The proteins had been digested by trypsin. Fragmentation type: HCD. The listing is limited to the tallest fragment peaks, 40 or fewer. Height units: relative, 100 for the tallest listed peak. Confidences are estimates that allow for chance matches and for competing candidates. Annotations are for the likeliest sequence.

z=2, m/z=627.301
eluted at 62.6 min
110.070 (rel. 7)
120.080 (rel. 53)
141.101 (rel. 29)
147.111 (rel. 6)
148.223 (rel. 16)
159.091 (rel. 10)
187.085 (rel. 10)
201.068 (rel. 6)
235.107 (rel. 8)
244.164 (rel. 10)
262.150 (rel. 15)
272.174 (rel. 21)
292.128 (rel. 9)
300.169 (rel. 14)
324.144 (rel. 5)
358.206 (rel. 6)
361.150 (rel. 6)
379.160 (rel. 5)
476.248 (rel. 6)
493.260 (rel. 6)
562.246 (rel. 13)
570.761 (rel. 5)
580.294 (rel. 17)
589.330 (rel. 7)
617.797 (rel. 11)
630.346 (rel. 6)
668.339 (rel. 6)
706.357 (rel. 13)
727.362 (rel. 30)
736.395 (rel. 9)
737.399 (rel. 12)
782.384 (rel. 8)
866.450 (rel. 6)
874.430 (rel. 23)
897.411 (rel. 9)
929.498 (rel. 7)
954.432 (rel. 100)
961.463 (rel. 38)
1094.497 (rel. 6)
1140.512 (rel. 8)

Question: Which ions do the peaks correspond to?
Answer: y1 +K (147.111); y2 +P (244.164); y3 +N (358.206); y5 +YF (668.339); y6 +N (782.384); y7 +D (897.411); y8 +G (954.432); y9 +W (1140.512); y9++ (570.761); b2 +LW (300.169); y9-NH3++ (562.246); a2 (272.174); immonium F (120.080); immonium W (159.091)

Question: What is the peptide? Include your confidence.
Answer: LWGDNYFNPK
Assignment confidence: almost certain